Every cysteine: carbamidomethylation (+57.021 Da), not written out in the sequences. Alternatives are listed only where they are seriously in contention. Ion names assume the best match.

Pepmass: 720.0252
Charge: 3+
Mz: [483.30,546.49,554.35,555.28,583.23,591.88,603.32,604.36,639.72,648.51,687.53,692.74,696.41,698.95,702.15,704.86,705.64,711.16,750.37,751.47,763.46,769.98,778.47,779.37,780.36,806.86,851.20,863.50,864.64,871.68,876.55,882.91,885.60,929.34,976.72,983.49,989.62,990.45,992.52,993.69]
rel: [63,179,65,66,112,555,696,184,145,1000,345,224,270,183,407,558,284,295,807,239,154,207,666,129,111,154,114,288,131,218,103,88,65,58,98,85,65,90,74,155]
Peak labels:
y4	546.49
y5	603.32
y6	750.37
y7	863.50
y8	976.72
b10++	591.88
b11++	648.51
b12++	704.86
b13++	778.47
b14++	806.86
b15++	871.68
b17++	992.52
b17-H2O++	983.49
y5 M+1	604.36
y6 M+1	751.47
y7 M+1	864.64
Peptide: NDEQILHNAM[+15.9949]ILFGEIER
P(correct): 0.90
PTMs: oxidation on M10
Chemical formula: C93H148N26O31S
Calculated mass: 2157.0525 Da
Matched intensity: 61%

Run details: The sample material stems from Arabidopsis thaliana. Peptides were produced with trypsin as the protease. MS used: LTQ Orbitrap Velos. Low-resolution MS/MS; allow 0.5 m/z on fragment masses.